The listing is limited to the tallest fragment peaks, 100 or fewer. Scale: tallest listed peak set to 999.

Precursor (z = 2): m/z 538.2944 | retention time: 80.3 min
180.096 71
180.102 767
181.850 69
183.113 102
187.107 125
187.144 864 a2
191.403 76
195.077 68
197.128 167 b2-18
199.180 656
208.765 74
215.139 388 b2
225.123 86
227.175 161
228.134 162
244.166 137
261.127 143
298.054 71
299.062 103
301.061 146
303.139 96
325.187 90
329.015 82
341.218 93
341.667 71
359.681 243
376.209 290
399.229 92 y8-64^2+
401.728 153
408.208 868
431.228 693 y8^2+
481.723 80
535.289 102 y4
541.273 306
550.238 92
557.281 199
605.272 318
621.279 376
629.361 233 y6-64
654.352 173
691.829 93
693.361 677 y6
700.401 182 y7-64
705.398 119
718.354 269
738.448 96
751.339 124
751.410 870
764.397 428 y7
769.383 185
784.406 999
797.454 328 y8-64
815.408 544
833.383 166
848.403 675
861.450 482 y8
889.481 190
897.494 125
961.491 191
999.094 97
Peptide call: TLPASALM[+15.9949]QK
Match probability: 0.90
PTMs: oxidation on M8
Monoisotopic mass: 1074.5743 Da
Intensity explained: 29%
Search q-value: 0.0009
Protein match: CBS domain protein (CT2044, Q8KAV7)
Precursor neutral mass: 1074.574 Da
Residues whose order the peaks leave open: T1-L2, S5-A6, L7-K10
Apparently also in the isolation window: ILGGIANM[+15.9949]NR, charge 2, m/z 537.79; its peaks: 227.175 b2; 341.218 b4; 550.238 y4; 621.279 y5; 848.403 y8; 961.491 y9

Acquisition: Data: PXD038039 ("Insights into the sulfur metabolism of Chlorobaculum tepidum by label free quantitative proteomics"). The sample was sourced from Chlorobaculum tepidum TLS. Recorded for this sample: material: whole cell lysate; time: 40 hours post incubation. The peptides result from digestion with trypsin. Fragmentation method: HCD.